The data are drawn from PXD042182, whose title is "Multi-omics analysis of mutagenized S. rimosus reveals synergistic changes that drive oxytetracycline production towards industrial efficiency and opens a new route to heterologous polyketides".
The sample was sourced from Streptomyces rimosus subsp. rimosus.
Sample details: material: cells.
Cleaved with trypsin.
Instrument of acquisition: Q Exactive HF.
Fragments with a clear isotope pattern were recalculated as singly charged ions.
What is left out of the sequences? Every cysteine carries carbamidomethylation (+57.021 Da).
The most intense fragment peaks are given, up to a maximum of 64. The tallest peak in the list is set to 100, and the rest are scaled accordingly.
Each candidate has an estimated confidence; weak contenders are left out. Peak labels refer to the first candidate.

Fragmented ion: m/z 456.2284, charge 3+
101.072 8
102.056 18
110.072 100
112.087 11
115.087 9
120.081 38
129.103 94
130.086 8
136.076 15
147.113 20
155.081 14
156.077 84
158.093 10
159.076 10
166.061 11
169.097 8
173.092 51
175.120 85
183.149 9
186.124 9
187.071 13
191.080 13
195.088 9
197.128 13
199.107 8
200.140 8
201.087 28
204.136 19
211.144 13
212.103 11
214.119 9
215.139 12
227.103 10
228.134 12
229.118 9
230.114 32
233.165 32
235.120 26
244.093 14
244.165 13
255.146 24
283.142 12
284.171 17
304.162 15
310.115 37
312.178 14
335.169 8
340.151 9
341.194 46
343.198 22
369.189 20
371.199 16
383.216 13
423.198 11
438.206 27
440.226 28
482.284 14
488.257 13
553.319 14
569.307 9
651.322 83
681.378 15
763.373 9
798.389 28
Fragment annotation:
mz,ion
101.072,Q immonium
102.056,E immonium
110.072,H immonium
112.087,R-NH3 immonium
158.093,y1-NH3+
173.092,a2+
175.120,y1+
201.087,b2+
312.178,y2+
341.194,y6++
383.216,y3+
482.284,y4+
553.319,y5+
681.378,y6+
Best hit: AEIDAADQAVAHR
Reliability: firm, 99%
Elemental formula: C56H91N19O21
Calculated mass: 1365.6637 Da
Intensity explained: 30%
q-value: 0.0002
Taxon: Streptomyces rimosus
Neutral mass: 1365.663 Da
Order taken from the database: A1-E2, I3-D7